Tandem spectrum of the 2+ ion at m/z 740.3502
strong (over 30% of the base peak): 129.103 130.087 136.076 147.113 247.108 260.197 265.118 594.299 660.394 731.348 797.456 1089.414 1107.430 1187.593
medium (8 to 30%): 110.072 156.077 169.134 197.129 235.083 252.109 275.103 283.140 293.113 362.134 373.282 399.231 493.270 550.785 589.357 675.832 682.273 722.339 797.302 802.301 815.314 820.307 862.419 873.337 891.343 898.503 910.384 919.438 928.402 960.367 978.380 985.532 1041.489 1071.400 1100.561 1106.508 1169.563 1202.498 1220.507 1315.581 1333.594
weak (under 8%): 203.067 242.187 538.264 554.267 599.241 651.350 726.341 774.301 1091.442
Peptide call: EYSDSTHASEILK
Conf.: 99%
Modifications: none | Elemental formula: C63H98N16O25 | Calculated monoisotopic mass: 1478.6889 Da | Explained intensity: 75% | Protein match: Histone demethylase JHD2 (JHD2, P47156) | Organism: Saccharomyces cerevisiae | Precursor neutral mass: 1478.686 Da
Peak labels: 110.072 imm H; 129.103 y1-H2O; 130.087 y1-NH3; 136.076 imm Y; 147.113 y1; 203.067 int(SD); 242.187 y2-H2O; 260.197 y2; 265.118 a2; 275.103 b2-H2O; 293.113 b2; 362.134 b3-H2O; 373.282 y3; 399.231 y7++; 493.270 y9++; 550.785 y10++; 589.357 y5; 594.299 y11++; 660.394 y6; 675.832 y12++; 731.348 precursor-H2O++; 797.456 y7; 802.301 b7-H2O; 820.307 b7; 873.337 b8-H2O; 891.343 b8; 898.503 y8; 960.367 b9-H2O; 978.380 b9; 985.532 y9; 1089.414 b10-H2O; 1100.561 y10; 1107.430 b10; 1187.593 y11; 1202.498 b11-H2O; 1220.507 b11; 1315.581 b12-H2O; 1333.594 b12

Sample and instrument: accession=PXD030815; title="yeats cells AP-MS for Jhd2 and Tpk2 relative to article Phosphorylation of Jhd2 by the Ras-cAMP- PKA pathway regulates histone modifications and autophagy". The biological source of the sample is Saccharomyces cerevisiae. Digestion protease: trypsin. How were the spectra acquired? On Q Exactive HF, using HCD.